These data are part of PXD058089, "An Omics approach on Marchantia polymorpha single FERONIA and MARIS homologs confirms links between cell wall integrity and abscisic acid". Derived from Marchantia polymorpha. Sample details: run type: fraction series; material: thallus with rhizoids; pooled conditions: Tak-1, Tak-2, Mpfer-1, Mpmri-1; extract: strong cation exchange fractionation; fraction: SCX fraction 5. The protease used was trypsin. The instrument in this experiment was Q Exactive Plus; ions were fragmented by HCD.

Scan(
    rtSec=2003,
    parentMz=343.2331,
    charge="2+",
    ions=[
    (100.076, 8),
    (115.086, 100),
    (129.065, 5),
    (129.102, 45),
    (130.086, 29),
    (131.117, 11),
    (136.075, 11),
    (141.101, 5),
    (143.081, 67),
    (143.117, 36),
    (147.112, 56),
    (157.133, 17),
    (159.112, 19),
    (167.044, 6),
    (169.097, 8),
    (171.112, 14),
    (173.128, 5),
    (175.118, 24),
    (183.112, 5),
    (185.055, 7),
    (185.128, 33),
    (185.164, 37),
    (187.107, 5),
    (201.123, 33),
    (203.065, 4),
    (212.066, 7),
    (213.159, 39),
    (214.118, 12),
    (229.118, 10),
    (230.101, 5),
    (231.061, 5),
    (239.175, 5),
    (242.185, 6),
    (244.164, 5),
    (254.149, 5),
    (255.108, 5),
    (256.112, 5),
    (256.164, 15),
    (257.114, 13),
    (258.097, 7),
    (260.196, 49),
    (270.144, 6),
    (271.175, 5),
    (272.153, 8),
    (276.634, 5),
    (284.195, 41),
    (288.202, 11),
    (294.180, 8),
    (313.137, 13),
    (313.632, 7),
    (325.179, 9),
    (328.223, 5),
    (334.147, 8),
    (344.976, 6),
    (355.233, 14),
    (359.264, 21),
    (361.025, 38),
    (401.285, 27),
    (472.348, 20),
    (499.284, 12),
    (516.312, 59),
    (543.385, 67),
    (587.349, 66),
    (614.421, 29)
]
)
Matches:
1. AAALVLK: possible
2. AAALVIK: possible
I/L variants: identical fragment masses.
Peak labels, taking the likeliest candidate:
- a2, 115.086
- y1-H2O, 129.102
- y1-NH3, 130.086
- b2, 143.081
- y1, 147.112
- b3, 214.118
- y2-H2O, 242.185
- AAL internal, 256.164
- y2, 260.196
- ALV internal, 284.195
- AALV internal, 355.233
- y3, 359.264
- y4, 472.348
- y5, 543.385
- y6, 614.421